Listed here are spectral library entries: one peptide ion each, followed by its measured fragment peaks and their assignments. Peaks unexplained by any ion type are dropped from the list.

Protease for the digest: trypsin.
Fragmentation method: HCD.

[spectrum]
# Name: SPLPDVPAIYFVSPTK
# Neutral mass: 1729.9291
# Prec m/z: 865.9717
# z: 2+
[120.079] 9 <imm(F)> / [129.101] 13 <y1-H2O>
[130.086] 7 <y1-NH3> / [136.074] 18 <imm(Y)>
[147.113] 8 <y1> / [157.096] 25 <a2>
[185.091] 60 <b2> / [213.086] 47 <internal-PD>
[298.179] 21 <b3> / [312.156] 33 <internal-PDV>
[432.245] 17 <y4> / [561.807] 12 <y10^2>
[609.321] 18 <b6> / [841.438] 25 <y7>
[1122.619] 100 <y10> / [1221.683] 14 <y11>
[1336.690] 15 <y12> / [1433.774] 77 <y13>
Conf.: confident, 99%

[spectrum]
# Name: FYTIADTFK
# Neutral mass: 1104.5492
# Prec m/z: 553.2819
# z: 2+
[84.081] 12 <imm(K-NH3)> / [86.096] 89 <imm(L/I)>
[120.080] 87 <imm(F)> / [129.102] 27 <y1-H2O>
[136.075] 60 <imm(Y)> / [147.113] 32 <y1>
[283.144] 96 <a2> / [311.141] 19 <b2>
[395.227] 13 <y3> / [470.747] 11 <y8-H2O^2>
[510.252] 15 <y4> / [544.283] 13 <parent-H2O^2>
[581.290] 40 <y5> / [694.376] 20 <y6>
[795.424] 100 <y7> / [958.479] 15 <y8>
Conf.: confident, 99%